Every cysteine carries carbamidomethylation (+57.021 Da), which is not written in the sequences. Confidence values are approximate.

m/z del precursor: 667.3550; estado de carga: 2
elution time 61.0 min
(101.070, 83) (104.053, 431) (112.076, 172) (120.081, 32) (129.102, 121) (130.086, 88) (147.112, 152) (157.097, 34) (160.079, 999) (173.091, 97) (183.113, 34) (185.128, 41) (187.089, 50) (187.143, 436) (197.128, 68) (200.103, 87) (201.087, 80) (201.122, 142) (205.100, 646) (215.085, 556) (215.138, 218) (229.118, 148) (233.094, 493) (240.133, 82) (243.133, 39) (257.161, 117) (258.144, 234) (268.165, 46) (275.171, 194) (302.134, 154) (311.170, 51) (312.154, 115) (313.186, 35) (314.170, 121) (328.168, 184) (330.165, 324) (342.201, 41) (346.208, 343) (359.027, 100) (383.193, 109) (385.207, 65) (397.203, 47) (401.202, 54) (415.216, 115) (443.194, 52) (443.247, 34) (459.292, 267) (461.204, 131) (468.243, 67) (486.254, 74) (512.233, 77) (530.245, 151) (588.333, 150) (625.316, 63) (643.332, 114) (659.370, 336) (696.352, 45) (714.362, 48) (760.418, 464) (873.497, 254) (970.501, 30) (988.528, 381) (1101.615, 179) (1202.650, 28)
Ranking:
1. MTLDLTAELAQK (prob. 99%)
Mods: none | Formula: C57H100N14O20S | Mass error: -0.3 ppm | Matched intensity: 78% | Bonds covered: 11 of 11 | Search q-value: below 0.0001 | Protein match: Lipoprotein (HMPREF9195_00857, A0AA87NMN1) | Residues: 102-113 | Precursor neutral mass: 1332.695 Da | Order not fixed by the main ion series: none
Identified fragments:
205.100	a2+
215.085	b2-H2O+
233.094	b2+
760.418	y7+
187.143	internal TL-CO
104.053	Imm-M
988.528	y9+
346.208	y3+
659.370	y6+
330.165	internal TLD
459.292	y4+
873.497	y8+
258.144	y2-NH3+
215.138	internal TL
275.171	y2+
328.168	b3-H2O+
1101.615	y10+
302.134	internal TAE
147.112	y1+
588.333	y5+
229.118	internal LD
201.122	internal LD-CO
461.204	b4+
314.170	internal AEL
129.102	y1-H2O+
257.161	y2-H2O+
312.154	internal TLD-H2O
415.216	internal LTAE
173.091	internal TA
130.086	y1-NH3+
200.103	internal AQ
101.070	Imm-Q
201.087	internal AE
486.254	y9-NH3++
197.128	internal TL-H2O
385.207	internal AELA
401.202	internal DLTA
443.194	b4-H2O+
185.128	internal LA
342.201	internal LDL
243.133	internal EL
313.186	internal LAQ
443.247	internal TLDL
1202.650	y11+

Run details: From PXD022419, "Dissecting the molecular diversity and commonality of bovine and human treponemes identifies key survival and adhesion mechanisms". Conditions of this sample: material: cell pellet. Protease: trypsin. The experiment used Q Exactive as its mass spectrometer.